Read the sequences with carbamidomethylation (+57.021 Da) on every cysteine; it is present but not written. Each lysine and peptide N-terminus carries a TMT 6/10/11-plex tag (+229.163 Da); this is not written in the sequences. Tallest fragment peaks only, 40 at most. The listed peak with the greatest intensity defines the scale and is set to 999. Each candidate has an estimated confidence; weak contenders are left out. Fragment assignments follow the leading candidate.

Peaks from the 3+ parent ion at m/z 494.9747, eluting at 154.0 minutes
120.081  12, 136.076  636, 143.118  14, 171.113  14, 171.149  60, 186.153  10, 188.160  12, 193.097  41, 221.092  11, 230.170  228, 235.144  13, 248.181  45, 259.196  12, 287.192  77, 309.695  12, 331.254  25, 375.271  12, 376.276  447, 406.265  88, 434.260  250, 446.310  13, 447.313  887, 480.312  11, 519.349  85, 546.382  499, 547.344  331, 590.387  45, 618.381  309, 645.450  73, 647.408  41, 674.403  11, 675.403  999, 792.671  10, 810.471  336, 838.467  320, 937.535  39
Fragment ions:
| m/z | ion |
|---|---|
| 376.276 | y1 +K |
| 447.313 | y2 +A |
| 546.382 | y3 +V |
| 645.450 | y4 +V |
| 287.192 | b1 +G |
| 434.260 | b2 +F |
| 547.344 | b3 +L |
| 618.381 | b4 +A |
| 675.403 | b5 +G |
| 838.467 | b6 +Y |
| 937.535 | b7 +V |
| 259.196 | a1 |
| 406.265 | a2 |
| 519.349 | a3 |
| 590.387 | a4 |
| 647.408 | a5 |
| 810.471 | a6 |
| 143.118 | internal-VA-CO |
| 171.113 | internal-VA |
| 193.097 | internal-GY-CO |
| 221.092 | internal-GY |
| 120.081 | Imm-F |
| 136.076 | Imm-Y |
| 230.170 | intact tag |
Candidate peptides:
#1 GFLAGYVVAK (very high)
Mods: only the fixed ones
Elemental formula: C66[13C]8H117N13[15N]2O16
Theoretical neutral mass: 1481.9012 Da
Precursor mass error: +0.7 ppm
Matched intensity: 96%
Backbone bonds with an ion: 9 of 9
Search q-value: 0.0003
Organism: Homo sapiens
Neutral mass: 1481.902 Da

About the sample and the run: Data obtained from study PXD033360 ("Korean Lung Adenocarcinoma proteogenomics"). Taxon: Homo sapiens. Sample conditions: material: lung tissue; clinical group: never-smoker lung adenocarcinoma without EGFR or ALK alteration; extract: tryptic peptides, high-pH reversed-phase fraction, global proteome; fraction: 6. Peptides were generated by digestion with trypsin. Fragmentation by HCD; spectra measured on Q Exactive.